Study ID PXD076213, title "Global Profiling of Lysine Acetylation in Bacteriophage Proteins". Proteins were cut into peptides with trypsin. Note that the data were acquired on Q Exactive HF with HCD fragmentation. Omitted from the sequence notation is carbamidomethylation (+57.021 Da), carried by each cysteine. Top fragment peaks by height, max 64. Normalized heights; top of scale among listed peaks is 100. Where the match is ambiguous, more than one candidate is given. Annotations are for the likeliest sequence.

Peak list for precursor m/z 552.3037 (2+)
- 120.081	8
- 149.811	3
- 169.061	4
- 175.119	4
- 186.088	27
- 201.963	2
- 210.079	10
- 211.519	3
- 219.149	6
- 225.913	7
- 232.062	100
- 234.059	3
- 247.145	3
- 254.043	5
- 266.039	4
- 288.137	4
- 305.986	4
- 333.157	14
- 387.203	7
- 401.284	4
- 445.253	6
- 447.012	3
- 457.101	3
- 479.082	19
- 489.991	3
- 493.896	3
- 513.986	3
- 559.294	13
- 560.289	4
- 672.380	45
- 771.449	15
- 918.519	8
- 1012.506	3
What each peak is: [(175.119, "y(1) +R"), (445.253, "y(4) +AQA"), (559.294, "y(5) +N"), (672.380, "y(6) +L"), (771.449, "y(7) +V"), (918.519, "y(8) +F"), (186.088, "b(2) +AN"), (333.157, "b(3) +F"), (169.061, "b(2)-NH3"), (219.149, "internal FV-CO"), (247.145, "internal FV"), (120.081, "F immonium")]
Best candidate: ANFVLNAQAR
Confidence: 99%
Mods: none | Molecular formula: C48H78N16O14 | Calculated monoisotopic mass: 1102.5883 Da | Mass error: +4.1 ppm | Bonds covered: 6 of 9 | Residues the ladder does not order: A1-N2, A7-A9